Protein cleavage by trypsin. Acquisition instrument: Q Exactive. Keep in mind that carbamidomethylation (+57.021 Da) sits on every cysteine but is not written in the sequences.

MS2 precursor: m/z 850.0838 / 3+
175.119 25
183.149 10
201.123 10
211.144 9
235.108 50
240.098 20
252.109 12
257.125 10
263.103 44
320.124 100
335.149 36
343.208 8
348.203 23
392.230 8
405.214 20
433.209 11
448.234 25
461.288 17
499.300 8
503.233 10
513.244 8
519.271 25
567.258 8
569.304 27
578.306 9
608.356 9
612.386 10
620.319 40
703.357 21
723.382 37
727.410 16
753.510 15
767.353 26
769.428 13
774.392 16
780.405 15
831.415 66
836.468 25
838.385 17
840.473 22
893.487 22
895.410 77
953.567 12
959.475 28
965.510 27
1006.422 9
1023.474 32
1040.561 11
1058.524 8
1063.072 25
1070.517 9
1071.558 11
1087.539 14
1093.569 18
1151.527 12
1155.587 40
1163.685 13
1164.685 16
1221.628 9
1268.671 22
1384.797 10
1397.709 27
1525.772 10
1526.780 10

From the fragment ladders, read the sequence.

Neutral precursor mass: 2547.230 Da, from m/z 850.0838 at charge 3+.

The y series is read from the C-terminus and starts from water plus a proton (19.018):
y1 175.119: +156.101 = R
y2 335.149: +160.030 = C(+57.02)
y3 448.234: +113.085 = L/I
y4 519.271: +71.037 = A
y5 620.319: +101.048 = T
y6 767.353: +147.034 = M(+15.99)
y7 838.385: +71.032 = A
y8 895.410: +57.025 = G
y9 1023.474: +128.064 = Q
y10 1151.527: +128.053 = Q
Last y ion to MH+: 1396.71 = an unread stretch

b ions in order from the N-terminus, measured from a proton (1.007):
b2 263.103: +262.096 = a gap that could be D + F, or M + M
b3 320.124: +57.021 = G
b4 433.209: +113.085 = L/I
b ion 780.405: +347.196 = an unread stretch
b ion 893.487: +113.082 = L/I
b ion 1040.561: +147.074 = F
b ion 1155.587: +115.026 = D
b ion 1268.671: +113.084 = L/I
b ion 1397.709: +129.038 = E
b ion 1525.772: +128.063 = Q

What the steps support is <gap 262.096>GL<gap 347.196>LFDLEQQGAM[+15.9949]TALCR; they leave the rest open. Any L could be I.

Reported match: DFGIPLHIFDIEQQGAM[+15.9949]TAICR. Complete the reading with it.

262.096: DF, 262.095 by calculation
347.196: PLH, 347.196 by calculation
Calculated mass 2547.225 Da; observed 2547.230 Da.

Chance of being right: 0.99
Annotated peaks: 175.119: y1 | 183.149: int. IP-CO | 211.144: int. IP | 235.108: a2 | 257.125: int. QQ | 263.103: b2 | 320.124: b3 | 335.149: y2 | 348.203: int. PLH | 405.214: a4 | 433.209: b4 | 448.234: y3 | 461.288: int. IPLH | 503.233: y9-H2O^2 | 513.244: int. HIFD | 519.271: y4 | 567.258: y10-H2O^2 | 608.356: int. PLHIF | 620.319: y5 | 703.357: y6-CH4SO | 723.382: int. PLHIFD | 767.353: y6 | 774.392: y7-CH4SO | 780.405: b7 | 831.415: y8-CH4SO | 838.385: y7 | 893.487: b8 | 895.410: y8 | 959.475: y9-CH4SO | 1023.474: y9 | 1040.561: b9 | 1058.524: y18^2 | 1087.539: y10-CH4SO | 1151.527: y10 | 1155.587: b10 | 1268.671: b11 | 1397.709: b12 | 1525.772: b13 | 1526.780: b13 13C